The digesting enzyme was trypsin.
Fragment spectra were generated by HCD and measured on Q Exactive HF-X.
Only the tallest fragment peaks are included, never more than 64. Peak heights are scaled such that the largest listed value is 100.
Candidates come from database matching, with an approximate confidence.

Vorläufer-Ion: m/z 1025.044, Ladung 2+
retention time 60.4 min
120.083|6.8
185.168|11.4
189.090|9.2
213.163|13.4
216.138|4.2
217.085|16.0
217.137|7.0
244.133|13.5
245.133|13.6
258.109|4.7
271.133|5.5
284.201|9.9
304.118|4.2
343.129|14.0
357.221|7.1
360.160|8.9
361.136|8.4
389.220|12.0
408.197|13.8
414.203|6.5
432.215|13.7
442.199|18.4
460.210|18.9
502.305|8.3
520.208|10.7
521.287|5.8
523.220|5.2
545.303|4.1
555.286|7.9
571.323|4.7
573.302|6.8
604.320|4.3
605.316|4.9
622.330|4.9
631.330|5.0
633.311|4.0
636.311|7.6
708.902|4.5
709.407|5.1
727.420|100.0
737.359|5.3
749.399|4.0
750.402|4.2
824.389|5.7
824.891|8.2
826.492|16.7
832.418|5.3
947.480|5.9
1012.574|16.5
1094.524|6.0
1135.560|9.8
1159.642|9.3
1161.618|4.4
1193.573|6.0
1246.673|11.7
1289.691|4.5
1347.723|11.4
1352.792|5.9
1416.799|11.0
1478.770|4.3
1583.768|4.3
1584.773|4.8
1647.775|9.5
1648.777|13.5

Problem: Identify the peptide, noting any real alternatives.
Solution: LVAADTMTSFWVPQLGGQK
Certainty: firm

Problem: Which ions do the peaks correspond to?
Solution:
389.22	y4+
502.31	y5+
727.42	y7+
826.49	y8+
1012.57	y9+
1159.64	y10+
1246.67	y11+
1347.72	y12+
1478.77	y13+
213.16	b2+
284.20	b3+
185.17	a2+
120.08	Imm-F

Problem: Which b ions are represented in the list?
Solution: b2 and b3.

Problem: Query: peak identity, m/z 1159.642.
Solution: m/z 1159.642 is due to y10+, that is, the last 10 residues (FWVPQLGGQK), charge 1+.

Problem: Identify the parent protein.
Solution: Quinol oxidase subunit 2 (qoxA, A0A1D2L6J8, Brochothrix thermosphacta), residues 164 to 182.